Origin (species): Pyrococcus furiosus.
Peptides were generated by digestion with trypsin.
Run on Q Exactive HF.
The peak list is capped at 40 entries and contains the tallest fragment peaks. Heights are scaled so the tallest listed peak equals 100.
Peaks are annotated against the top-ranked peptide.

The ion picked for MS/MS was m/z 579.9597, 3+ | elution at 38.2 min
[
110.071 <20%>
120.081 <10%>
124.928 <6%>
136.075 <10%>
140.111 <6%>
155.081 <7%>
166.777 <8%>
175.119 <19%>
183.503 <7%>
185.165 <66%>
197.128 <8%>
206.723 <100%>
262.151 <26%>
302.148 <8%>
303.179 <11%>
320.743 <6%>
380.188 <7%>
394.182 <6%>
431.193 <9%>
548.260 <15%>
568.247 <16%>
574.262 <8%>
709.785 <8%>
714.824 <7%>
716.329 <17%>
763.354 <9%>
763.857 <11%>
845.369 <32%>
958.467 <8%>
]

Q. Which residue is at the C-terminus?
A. R, that is, arginine.

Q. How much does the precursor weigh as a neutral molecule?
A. Subtract 1.00728 from the m/z and multiply the result by 3: 1736.857 Da.

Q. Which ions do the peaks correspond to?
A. 175.119 = y1 +R, 716.329 = y6, 845.369 = y7 +E, 958.467 = y8 +L, 548.260 = y9^2+ +H, 714.824 = y12^2+ +GFE, 763.354 = y13^2+ +P, 185.165 = a2, 155.081 = int(PG), 302.148 = int(PGF), 380.188 = int(EHL), 568.247 = int(PGFEH), 110.071 = H immonium, 120.081 = F immonium, 136.075 = Y immonium, 763.857 = y13^2+ isotope

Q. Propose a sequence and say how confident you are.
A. VIPGFEHLEGYYTGR
Posterior probability: 99%

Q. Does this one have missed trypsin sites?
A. Missed sites: 0.